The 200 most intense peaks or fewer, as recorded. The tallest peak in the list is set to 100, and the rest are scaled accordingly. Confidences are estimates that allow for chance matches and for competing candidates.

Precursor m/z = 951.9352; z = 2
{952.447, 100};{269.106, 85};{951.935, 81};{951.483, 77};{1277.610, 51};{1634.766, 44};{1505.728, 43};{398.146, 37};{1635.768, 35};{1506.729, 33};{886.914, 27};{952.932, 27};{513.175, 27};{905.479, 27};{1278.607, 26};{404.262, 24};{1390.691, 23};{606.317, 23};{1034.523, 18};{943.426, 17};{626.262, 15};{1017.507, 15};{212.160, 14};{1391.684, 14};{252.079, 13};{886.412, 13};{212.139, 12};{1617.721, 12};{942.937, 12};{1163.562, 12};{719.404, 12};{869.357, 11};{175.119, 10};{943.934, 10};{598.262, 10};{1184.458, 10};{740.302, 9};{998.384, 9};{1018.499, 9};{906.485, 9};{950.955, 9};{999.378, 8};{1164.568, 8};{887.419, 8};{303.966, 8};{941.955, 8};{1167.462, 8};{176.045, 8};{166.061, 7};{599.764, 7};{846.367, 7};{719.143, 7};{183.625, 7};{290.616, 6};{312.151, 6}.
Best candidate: MHEDINEEWISDKTR, almost certain, 99%
Share of listed intensity explained: 68%; Bond coverage: 12 of 14; Protein match: NADH-ubiquinone oxidoreductase 75 kDa subunit, mitochondrial (Ndufs1, Q91VD9); Position in protein: 277-291; Taxon: Mus musculus
Peak identities: y1+ +R at 175.119, y3+ +KT at 404.262, y5+ +SD at 606.317, y6+ +I at 719.404, y7+ +W at 905.479, y8+ +E at 1034.523, y9+ +E at 1163.562, y10+ +N at 1277.610, y11+ +I at 1390.691, y12+ +D at 1505.728, y13+ +E at 1634.766, y14++ +H at 886.412, b2+ +MH at 269.106, b3+ +E at 398.146, b4+ +D at 513.175, b5+ +I at 626.262, b6+ +N at 740.302, b7+ +E at 869.357, b8+ +E at 998.384, b9+ +W at 1184.458, y8-NH3+ at 1017.507, y13-NH3+ at 1617.721, a5+ at 598.262, precursor-H2O++ at 942.937, precursor-NH3++ at 943.426, precursor++ at 951.935, y7+ M+1 at 906.485, precursor-NH3++ M+1 at 943.934, b8+ M+1 at 999.378, y9+ M+1 at 1164.568, y10+ M+1 at 1278.607, y11+ M+1 at 1391.684, y12+ M+1 at 1506.729, y13+ M+1 at 1635.768

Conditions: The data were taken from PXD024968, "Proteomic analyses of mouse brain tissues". Material from Mus musculus was analysed. The peptides come from proteins digested with trypsin. Spectra from Q Exactive HF, fragmentation method HCD.